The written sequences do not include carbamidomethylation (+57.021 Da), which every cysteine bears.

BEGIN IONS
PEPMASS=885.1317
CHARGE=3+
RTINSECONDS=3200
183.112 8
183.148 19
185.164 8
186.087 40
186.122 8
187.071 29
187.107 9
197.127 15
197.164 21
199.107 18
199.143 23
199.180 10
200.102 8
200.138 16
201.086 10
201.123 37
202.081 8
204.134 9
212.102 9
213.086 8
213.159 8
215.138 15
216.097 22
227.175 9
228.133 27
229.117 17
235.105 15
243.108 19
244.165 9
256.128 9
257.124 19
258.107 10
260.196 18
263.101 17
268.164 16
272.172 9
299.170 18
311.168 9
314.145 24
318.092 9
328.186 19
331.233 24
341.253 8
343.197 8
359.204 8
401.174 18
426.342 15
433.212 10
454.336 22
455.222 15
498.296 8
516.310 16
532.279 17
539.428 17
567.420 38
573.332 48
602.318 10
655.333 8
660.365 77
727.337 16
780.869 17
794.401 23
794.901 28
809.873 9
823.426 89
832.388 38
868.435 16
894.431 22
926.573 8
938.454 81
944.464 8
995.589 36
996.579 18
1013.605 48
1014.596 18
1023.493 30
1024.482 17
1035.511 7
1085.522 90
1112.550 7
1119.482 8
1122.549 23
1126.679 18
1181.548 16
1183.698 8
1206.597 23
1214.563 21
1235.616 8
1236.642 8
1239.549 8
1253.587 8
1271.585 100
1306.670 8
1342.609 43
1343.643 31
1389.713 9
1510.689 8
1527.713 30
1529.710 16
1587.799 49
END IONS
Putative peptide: KVLLLGSGGTSIGQAGEFDYSGGQAIK, 0.99
Elemental formula: C117H189N31O39; Explained intensity: 55%; Bonds covered: 16 of 26; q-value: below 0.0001; From protein: Carbamoyl phosphate synthase arginine-specific large chain (PHATRDRAFT_24195, B7GEG8); Location: 376-402; Taxon: Phaeodactylum tricornutum; Neutral mass: 2652.373 Da
Fragment matches:
- y2, 260.20
- y3, 331.23
- y5, 516.31
- y6, 573.33
- y7, 660.37
- y8, 823.43
- y9, 938.45
- y10, 1085.52
- y11, 1214.56
- y12, 1271.59
- y13, 1342.61
- y15, 1527.71
- b3, 341.25
- b4, 454.34
- b5, 567.42
- b12, 1126.68
- b13, 1183.70
- y14-NH3²⁺, 727.34
- b11-H2O, 995.59
- b11-H2O²⁺, 498.30
- a4, 426.34
- a5, 539.43
- int(SI-H2O), 183.11
- int(VL-CO), 185.16
- int(GQ), 186.09
- int(GE), 187.07
- int(LL-CO), 199.18
- int(QA), 200.10
- int(SI), 201.12
- int(GSG), 202.08
- int(VL), 213.16
- int(GGT), 216.10
- int(LL), 227.18
- int(FD-CO), 235.11
- int(GGQ), 243.11
- int(GQA), 257.12
- int(AGE), 258.11
- int(FD), 263.10
- int(IGQ), 299.17
- int(GQAG), 314.15

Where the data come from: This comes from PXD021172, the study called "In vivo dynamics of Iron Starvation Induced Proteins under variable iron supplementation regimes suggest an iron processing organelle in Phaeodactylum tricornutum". The sample was taken from Phaeodactylum tricornutum. Recorded for this sample: material: cells. Digestion: trypsin. Instrument of acquisition: Q Exactive Plus.